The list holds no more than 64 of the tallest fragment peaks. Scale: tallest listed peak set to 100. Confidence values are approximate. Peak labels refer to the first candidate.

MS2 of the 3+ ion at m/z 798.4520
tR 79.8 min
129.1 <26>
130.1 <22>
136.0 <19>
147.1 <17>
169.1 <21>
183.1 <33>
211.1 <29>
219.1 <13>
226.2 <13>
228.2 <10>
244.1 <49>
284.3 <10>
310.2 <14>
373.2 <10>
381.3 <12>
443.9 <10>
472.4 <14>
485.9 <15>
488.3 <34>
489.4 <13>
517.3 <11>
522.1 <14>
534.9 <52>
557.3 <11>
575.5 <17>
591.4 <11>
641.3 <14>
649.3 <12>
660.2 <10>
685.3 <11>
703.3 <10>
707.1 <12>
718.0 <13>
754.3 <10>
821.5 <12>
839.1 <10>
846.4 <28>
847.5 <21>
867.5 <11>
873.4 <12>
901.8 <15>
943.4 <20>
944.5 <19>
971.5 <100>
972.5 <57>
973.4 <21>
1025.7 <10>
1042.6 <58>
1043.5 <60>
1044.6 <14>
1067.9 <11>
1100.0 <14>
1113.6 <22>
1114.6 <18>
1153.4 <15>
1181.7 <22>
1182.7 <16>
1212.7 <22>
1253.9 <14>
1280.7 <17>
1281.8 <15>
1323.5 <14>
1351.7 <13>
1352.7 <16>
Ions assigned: 129.1 y1-18, 147.1 y1, 226.2 y2-18, 244.1 y2, 373.2 y3-18, 488.3 y4, 489.4 y4 isotope, 534.9 b10^2+, 557.3 y11^2+, 591.4 b11^2+, 641.3 b12^2+ or y6-17, 846.4 y8, 971.5 b9, 972.5 b9 isotope, 1042.6 y10, 1113.6 y11, 1114.6 y11 isotope, 1181.7 b11, 1182.7 b11 isotope, 1212.7 y12, 1280.7 b12, 1281.8 b12 isotope, 1351.7 b13
Peptide call: IIERDTSGVPIVAPVSTGLPFPK
Probability: 0.90
Modifications: none | Molecular formula: C110H181N27O32 | Calculated monoisotopic mass: 2392.3366 Da | Error: -1.0 ppm | Share of listed intensity explained: 49% | Neutral mass: 2392.334 Da | Order not fixed by the main ion series: I1-V9, P14-V15, S16-L19, P20-F21

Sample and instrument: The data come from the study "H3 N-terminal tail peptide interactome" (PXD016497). The sample originates from Xenopus laevis. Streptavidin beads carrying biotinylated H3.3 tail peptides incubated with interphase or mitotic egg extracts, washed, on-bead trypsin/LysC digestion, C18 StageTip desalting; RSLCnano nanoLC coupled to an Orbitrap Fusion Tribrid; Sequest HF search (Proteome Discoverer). Sample conditions: material: egg extract; extract: biotinylated H3.3 N-terminal tail peptide pull-down, streptavidin beads. The digest was prepared with trypsin. The technique used to fragment the peptides was HCD. Fragment m/z values are accurate only to about 0.5.